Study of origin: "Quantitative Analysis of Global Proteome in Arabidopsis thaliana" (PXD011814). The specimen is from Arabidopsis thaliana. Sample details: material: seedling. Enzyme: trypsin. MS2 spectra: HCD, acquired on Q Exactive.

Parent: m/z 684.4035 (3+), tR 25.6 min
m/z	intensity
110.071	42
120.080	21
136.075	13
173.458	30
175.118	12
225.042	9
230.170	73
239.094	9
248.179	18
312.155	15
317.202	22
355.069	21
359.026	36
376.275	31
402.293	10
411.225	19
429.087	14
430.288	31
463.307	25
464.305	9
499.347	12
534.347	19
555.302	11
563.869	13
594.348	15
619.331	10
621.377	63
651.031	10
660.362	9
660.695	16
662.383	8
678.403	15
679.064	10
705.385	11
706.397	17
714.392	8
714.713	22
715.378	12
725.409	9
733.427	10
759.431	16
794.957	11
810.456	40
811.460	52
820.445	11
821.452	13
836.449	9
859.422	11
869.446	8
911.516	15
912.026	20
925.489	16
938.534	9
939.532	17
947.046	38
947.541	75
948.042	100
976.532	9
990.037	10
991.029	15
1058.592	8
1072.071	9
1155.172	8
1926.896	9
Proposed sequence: (+229.16)-SLPLK(+229.16)EDFEASK(+229.16)
P(correct): 99%
Also possible: none in contention
PTMs: a TMT 6/10/11-plex tag on the N-terminus, a TMT 6/10/11-plex tag on K5 and a TMT 6/10/11-plex tag on K12
Chemical formula: C85[13C]12H158N17[15N]3O27
Precursor error: -1.6 ppm
Bonds covered: 9 of 11
Interpreted peaks: 230.170 [cleaved tag] | 621.377 [b7++] | 811.460 [y10++] | 810.456 [y5] | 376.275 [y1] | 430.288 [b2] | 463.307 [y2] | 317.202 [b1] | 120.080 [Imm-F] | 534.347 [y3] | 706.397 [y8++] | 759.431 [b9++] | 925.489 [y6] | 678.403 [prec-H2O+++] | 563.869 [b6++] | 499.347 [b5++] | 794.957 [b10++] | 402.293 [a2]